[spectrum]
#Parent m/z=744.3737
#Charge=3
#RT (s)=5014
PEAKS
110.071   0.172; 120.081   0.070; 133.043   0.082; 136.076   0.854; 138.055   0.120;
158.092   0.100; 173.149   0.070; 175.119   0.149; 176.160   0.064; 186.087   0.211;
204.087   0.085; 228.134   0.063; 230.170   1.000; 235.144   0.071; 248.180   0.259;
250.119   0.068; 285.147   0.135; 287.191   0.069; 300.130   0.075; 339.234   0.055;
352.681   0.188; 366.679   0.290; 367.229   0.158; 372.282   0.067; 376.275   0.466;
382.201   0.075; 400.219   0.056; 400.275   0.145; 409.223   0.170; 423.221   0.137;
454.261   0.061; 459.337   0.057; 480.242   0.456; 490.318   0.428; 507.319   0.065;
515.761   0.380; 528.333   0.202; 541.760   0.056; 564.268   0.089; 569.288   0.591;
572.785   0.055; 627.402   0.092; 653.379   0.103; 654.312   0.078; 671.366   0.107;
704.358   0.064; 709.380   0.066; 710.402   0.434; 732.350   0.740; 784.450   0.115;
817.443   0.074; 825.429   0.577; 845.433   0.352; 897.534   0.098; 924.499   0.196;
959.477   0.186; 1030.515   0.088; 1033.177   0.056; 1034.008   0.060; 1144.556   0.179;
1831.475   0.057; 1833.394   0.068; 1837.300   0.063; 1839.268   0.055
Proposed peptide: (+229.16)-HSDYINANYVDGYNK(+229.16)
Est. probability: 99%
Other possibilities: nothing close
Formula: C94[13C]8H149N23[15N]2O31 | Monoisotopic mass: 2230.1060 Da | Precursor error: -3.0 ppm | Share of listed intensity explained: 75% | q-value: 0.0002 | From protein: Receptor-type tyrosine-protein phosphatase gamma (Ptprg, Q05909) | Residues: 900-914 | Stretches of unproven order: none
Interpreted peaks: 376.275: y1, 490.318: y2, 653.379: y3, 710.402: y4, 825.429: y5, 924.499: y6, 367.229: b1, 454.261: b2, 569.288: b3, 285.147: b3^2, 732.350: b4, 366.679: b4^2, 845.433: b5, 423.221: b5^2, 959.477: b6, 480.242: b6^2, 1030.515: b7, 515.761: b7^2, 1144.556: b8, 572.785: b8^2, 654.312: b9^2, 564.268: b8-17^2, 339.234: a1, 704.358: a4, 817.443: a5, 158.092: internal NA-28, 186.087: internal NA, 228.134: internal IN, 300.130: internal NAN, 110.071: immonium H, 136.076: immonium Y, 230.170: tag ion

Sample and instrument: The biological material was derived from Mus musculus. Recorded for this sample: material: primary lung fibroblasts; tmt channels: control, hypoosmotic, hyperosmotic, low temperature, high temperature (duplicates) mixed in one run. Proteolysis: trypsin. The fragmentation method was HCD, and the measurements were made on Q Exactive.